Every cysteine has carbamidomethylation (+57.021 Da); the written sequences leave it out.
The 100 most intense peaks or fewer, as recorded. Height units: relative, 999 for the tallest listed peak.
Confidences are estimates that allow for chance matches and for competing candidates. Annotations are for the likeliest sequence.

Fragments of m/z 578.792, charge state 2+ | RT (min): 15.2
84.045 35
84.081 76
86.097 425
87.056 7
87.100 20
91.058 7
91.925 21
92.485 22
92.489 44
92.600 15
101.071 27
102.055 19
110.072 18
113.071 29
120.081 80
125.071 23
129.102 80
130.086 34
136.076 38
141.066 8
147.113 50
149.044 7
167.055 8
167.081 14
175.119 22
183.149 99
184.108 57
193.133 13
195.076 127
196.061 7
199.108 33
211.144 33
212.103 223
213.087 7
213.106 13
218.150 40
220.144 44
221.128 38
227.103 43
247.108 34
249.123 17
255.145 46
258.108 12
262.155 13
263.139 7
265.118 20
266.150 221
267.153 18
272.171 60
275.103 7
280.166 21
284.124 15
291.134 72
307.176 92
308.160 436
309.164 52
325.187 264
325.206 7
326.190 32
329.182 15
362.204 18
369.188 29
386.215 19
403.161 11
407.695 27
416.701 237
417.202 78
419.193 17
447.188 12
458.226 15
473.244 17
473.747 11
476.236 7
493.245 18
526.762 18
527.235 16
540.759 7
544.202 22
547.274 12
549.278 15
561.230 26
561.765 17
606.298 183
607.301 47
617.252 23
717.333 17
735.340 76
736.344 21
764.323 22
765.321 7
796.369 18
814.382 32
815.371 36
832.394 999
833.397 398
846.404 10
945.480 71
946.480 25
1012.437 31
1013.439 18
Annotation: 84.045 -> imm(E-H2O), 86.097 -> imm(L/I), 87.056 -> a1, 87.100 -> imm(L/I) isotope, 102.055 -> imm(E), 136.076 -> imm(Y), 175.119 -> y1, 183.149 -> internal PL-CO, 184.108 -> a2, 195.076 -> b2-NH3, 199.108 -> internal PE-CO, 211.144 -> internal PL, 212.103 -> b2, 213.106 -> b2 isotope, 227.103 -> internal PE, 255.145 -> y2-NH3, 272.171 -> y2, 284.124 -> internal PEG, 307.176 -> b3-H2O, 308.160 -> b3-NH3, 309.164 -> b3-NH3 isotope, 325.187 -> b3, 326.190 -> b3 isotope, 369.188 -> y3-NH3, 386.215 -> y3, 407.695 -> y7-H2O 2+, 416.701 -> y7 2+, 417.202 -> y7 2+ isotope, 447.188 -> internal PEGY, 473.244 -> y8 2+, 473.747 -> y8 2+ isotope, 549.278 -> y4, 561.230 -> internal PEGYN, 606.298 -> y5, 607.301 -> y5 isotope, 717.333 -> y6-H2O, 735.340 -> y6, 736.344 -> y6 isotope, 814.382 -> y7-H2O, 815.371 -> y7-NH3, 832.394 -> y7, 833.397 -> y7 isotope, 945.480 -> y8, 946.480 -> y8 isotope
Putative peptide: NPLPEGYNPR (99%)
PTMs: none
Calculated monoisotopic mass: 1155.5673 Da
Bonds covered: 8 of 9
Measured neutral mass: 1155.569 Da
Order not fixed by the main ion series: N1-P2

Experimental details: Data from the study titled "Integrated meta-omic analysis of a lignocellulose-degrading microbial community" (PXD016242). The sample: organism: SEM1b microbial consortium (Ruminiclostridium thermocellum, Coprothermobacter proteolyticus, Methanothermobacter thermautotrophicus and others); material: cells from culture; medium: spruce cellulose medium; time: 13 h. Peptides were produced with trypsin as the protease. Which instrument and fragmentation? Q Exactive and HCD.